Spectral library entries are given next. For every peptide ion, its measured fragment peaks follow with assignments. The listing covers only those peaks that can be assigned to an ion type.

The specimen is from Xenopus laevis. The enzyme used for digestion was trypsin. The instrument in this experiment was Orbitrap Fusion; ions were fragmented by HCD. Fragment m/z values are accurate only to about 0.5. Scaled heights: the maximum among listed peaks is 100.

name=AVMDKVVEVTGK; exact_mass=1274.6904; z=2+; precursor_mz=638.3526
m/z (Th) & Relative intensity & assignment \\
129.1 & 100 & y1-H2O \\
143.1 & 69 & a2 \\
147.0 & 33 & y1 \\
171.1 & 63 & b2 \\
204.1 & 38 & y2 \\
305.2 & 38 & y3 \\
404.2 & 20 & y4 \\
533.3 & 18 & y5 \\
553.4 & 69 & y10++ \\
632.3 & 32 & y6 \\
731.4 & 47 & y7 \\
732.4 & 17 & y7 M+1 \\
844.4 & 26 & a8 \\
859.5 & 22 & y8 \\
974.5 & 32 & y9 \\
975.5 & 20 & y9 M+1 \\
1105.5 & 39 & y10 \\
1106.6 & 25 & y10 M+1 \\
Match probability: 99%

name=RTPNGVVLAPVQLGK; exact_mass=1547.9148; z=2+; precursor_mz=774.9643
m/z (Th) & Relative intensity & assignment \\
129.1 & 63 & a1 \\
147.0 & 31 & y1 \\
204.2 & 51 & y2 \\
317.2 & 38 & y3 \\
419.3 & 22 & b8++ \\
427.2 & 16 & y4-H2O \\
428.3 & 18 & y4-NH3 \\
445.4 & 30 & y4 \\
625.4 & 16 & b6 \\
641.4 & 31 & y6 \\
673.5 & 24 & b13++ \\
712.5 & 17 & y7 \\
724.5 & 20 & b7 \\
825.5 & 14 & y8 \\
837.5 & 20 & b8 \\
880.5 & 20 & a9 \\
908.5 & 100 & b9 \\
909.4 & 53 & b9 M+1 \\
1076.7 & 21 & a11 \\
1104.7 & 40 & b11 \\
1105.6 & 26 & b11 M+1 \\
1232.6 & 27 & b12 \\
1233.6 & 25 & b12 M+1 \\
1317.8 & 17 & a13 \\
1345.8 & 13 & b13 \\
Match probability: 99%

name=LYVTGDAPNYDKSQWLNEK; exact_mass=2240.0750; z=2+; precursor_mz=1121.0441
m/z (Th) & Relative intensity & assignment \\
129.2 & 24 & y1-H2O \\
136.1 & 25 & Imm-Y \\
147.1 & 19 & y1 \\
249.1 & 50 & a2 \\
277.1 & 100 & b2 \\
373.1 & 21 & y3-NH3 \\
376.2 & 31 & b3 \\
390.1 & 53 & y3 \\
503.3 & 30 & y4 \\
534.5 & 10 & b5 \\
649.5 & 15 & b6 \\
689.3 & 22 & y5 \\
702.3 & 13 & b7-H2O \\
720.5 & 20 & b7 \\
761.5 & 25 & y12++ \\
797.0 & 39 & y13++ \\
883.3 & 22 & y15++ \\
904.5 & 22 & y7 \\
905.6 & 12 & y7 M+1 \\
983.1 & 48 & y17++ \\
1032.7 & 33 & y8 \\
1033.6 & 22 & y8 M+1 \\
1112.5 & 37 & parent-H2O++ \\
1147.5 & 18 & y9 \\
1424.9 & 11 & y11 or b13 \\
1521.7 & 75 & y12 \\
1522.7 & 76 & y12 M+1 \\
1764.8 & 13 & y15 \\
1765.9 & 15 & y15 M+1 \\
1865.9 & 9 & y16 \\
1866.9 & 9 & y16 M+1 \\
Match probability: 99%